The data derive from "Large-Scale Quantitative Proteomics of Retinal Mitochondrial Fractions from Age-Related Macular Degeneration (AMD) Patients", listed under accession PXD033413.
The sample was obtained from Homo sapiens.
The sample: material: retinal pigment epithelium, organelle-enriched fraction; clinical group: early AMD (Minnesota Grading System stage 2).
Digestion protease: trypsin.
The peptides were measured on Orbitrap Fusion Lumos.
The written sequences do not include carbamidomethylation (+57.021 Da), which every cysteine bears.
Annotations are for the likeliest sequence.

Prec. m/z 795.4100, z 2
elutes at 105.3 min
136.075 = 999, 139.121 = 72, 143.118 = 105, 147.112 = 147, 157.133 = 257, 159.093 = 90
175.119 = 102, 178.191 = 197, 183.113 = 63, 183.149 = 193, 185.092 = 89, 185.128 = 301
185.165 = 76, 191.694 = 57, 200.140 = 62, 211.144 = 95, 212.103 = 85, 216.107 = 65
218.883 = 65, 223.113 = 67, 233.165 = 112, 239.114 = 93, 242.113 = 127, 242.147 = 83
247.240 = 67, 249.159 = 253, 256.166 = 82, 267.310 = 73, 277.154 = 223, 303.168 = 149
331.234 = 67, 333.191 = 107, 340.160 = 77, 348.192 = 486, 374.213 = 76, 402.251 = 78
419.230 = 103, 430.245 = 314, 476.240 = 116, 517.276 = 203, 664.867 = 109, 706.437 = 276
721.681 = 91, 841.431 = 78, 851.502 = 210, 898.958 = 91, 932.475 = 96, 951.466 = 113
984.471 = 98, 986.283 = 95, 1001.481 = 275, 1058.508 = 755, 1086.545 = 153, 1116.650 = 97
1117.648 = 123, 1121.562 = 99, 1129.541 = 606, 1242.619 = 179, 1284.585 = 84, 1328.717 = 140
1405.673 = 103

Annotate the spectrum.
147.112 (y1+ +K), 333.191 (y2+ +W), 430.245 (y3+ +P), 517.276 (y4+ +S), 1001.481 (y8+), 1058.508 (y9+ +G), 1129.541 (y10+ +A), 1242.619 (y11+ +L), 1405.673 (y12+ +Y), 185.128 (b2+ +AL), 348.192 (b3+ +Y), 984.471 (y8-NH3+), 157.133 (a2+), 185.092 (SP internal), 212.103 (PN internal), 242.147 (LAG internal), 249.159 (LY-CO internal), 277.154 (LY internal), 340.160 (AGPN internal), 136.075 (Y immonium), 159.093 (W immonium)

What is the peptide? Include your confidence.
ALYLAGPNCLSPWK (firm, 99%)

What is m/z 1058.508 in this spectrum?
Assignment for m/z 1058.508: y9+, i.e. the last 9 residues (GPNCLSPWK), charge 1+.

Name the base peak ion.
m/z 136.075 is Y immonium: the immonium ion of tyrosine.

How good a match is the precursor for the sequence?
m/z (calc) = 795.4109; error = -1.1 ppm.